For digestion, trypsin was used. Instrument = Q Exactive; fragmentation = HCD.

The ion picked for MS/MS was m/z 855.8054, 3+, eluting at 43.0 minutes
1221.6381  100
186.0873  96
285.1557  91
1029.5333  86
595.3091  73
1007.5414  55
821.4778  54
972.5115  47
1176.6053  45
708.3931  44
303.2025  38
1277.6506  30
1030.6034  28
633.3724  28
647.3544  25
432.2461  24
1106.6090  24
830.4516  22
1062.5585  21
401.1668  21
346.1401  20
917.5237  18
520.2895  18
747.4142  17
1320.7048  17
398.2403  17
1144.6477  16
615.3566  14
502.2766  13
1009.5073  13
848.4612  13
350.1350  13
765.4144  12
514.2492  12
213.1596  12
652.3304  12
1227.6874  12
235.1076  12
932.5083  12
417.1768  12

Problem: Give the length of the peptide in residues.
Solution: Peptide length = 23 residues.

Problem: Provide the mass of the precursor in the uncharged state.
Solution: Computed: 2564.394 Da. Method: (m/z − 1.00728) × 3.

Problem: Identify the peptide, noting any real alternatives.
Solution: GQVLPAHTLLNTVDVE(cam)LIYEGVK
Match confidence: probable

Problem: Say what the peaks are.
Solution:
* 1221.64 = y10
* 186.09 = b2
* 285.16 = b3
* 595.31 = y5
* 1007.54 = y8
* 821.48 = y7
* 708.39 = y6
* 303.20 = y3
* 1030.60 = b10
* 633.37 = int(PAHTLL)
* 432.25 = y4
* 1106.61 = y9
* 401.17 = int(DVE(cam))
* 917.52 = b9
* 520.29 = int(PAHTL)
* 1320.70 = y11
* 398.24 = b4
* 1144.65 = b11
* 350.14 = int(YEG)
* 514.25 = int(DVE(cam)L)
* 213.16 = int(VL)
* 1227.69 = b12-H2O

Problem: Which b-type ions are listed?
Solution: b2, b3, b4, b9, b10 and b11.

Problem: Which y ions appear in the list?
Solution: y3, y4, y5, y6, y7, y8, y9, y10 and y11.

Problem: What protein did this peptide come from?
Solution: Acetyl-CoA carboxylase 1 (ACACA, Q13085), residues 658 to 680.

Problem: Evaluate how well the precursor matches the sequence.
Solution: m/z (calc) = 855.8023; error = +3.6 ppm.